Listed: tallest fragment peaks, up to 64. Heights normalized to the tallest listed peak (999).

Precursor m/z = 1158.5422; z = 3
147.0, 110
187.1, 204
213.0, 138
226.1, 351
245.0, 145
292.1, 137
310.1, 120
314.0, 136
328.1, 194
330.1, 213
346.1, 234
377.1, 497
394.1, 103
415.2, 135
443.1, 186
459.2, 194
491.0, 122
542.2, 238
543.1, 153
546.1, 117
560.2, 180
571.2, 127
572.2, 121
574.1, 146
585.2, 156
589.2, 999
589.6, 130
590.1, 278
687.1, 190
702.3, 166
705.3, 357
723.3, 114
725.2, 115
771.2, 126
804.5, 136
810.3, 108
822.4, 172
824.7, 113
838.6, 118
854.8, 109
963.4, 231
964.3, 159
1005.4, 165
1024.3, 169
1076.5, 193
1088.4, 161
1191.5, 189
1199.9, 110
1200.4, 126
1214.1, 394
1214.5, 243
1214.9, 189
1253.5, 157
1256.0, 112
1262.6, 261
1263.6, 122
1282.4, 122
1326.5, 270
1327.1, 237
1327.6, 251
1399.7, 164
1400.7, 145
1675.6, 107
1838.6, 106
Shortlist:
1) TLDETYVPKPFDGESFTFHADIC(cam)TLPDTEK 0.99
PTMs: carbamidomethylation on C23; Formula: C156H229N35O53S; Precursor mass error: +0.8 ppm; Observed mass: 3472.605 Da; Order taken from the database: T1-D3, P8-K9, P10-F16, T17-F18, C23-T24, P26-D27, T28-E29
Peak assignments: y1 (147.0), a2 (187.1), b3 (330.1), y3 (377.1), b4 (459.2), b5-H2O (542.2), b5 (560.2), y5-H2O (571.2), y5 (589.2), y6 (702.3), b6-H2O (705.3), b6 (723.3), b7 (822.4), y14²⁺ (824.7), y8 (963.4), y8 iso1 (964.3), y9 (1076.5), y10 (1191.5), b21²⁺ (1199.9), y21²⁺ (1214.1), b22²⁺ (1256.0), y11 (1262.6), y11 iso1 (1263.6), y23²⁺ (1326.5), y12 (1399.7), y12 iso1 (1400.7)

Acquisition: The peptides result from digestion with trypsin. Fragmentation was carried out by HCD. Expect fragment mass errors of up to 0.5 m/z.